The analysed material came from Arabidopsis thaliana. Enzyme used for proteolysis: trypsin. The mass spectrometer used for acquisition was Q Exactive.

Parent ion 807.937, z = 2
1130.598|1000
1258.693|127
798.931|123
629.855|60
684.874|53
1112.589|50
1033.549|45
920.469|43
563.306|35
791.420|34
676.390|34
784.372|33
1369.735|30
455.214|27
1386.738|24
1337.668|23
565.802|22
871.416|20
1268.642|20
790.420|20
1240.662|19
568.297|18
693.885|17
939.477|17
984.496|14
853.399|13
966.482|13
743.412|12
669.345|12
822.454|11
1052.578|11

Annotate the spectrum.
y10 1130.598
y11 1258.693
prec-H2O++ 798.931
y11++ 629.855
y12-H2O++ 684.874
y10-H2O 1112.589
y9 1033.549
y8 920.469
y5 563.306
y7 791.420
y6 676.390
y12-NH3 1369.735
PLED internal 455.214
y12 1386.738
b12-H2O 1337.668
y10++ 565.802
b11 1268.642
y11-H2O 1240.662
b10-H2O++ 568.297
y12++ 693.885
b8 939.477
y13++ 743.412
b12-H2O++ 669.345
b9 1052.578

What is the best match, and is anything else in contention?
EVQKPLEDITDSLK
Estimated probability: 99%

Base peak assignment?
The peak at m/z 1130.598 belongs to y10, i.e. the last 10 residues (PLEDITDSLK), charge 1+.

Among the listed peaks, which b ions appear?
b8, b9 and b11.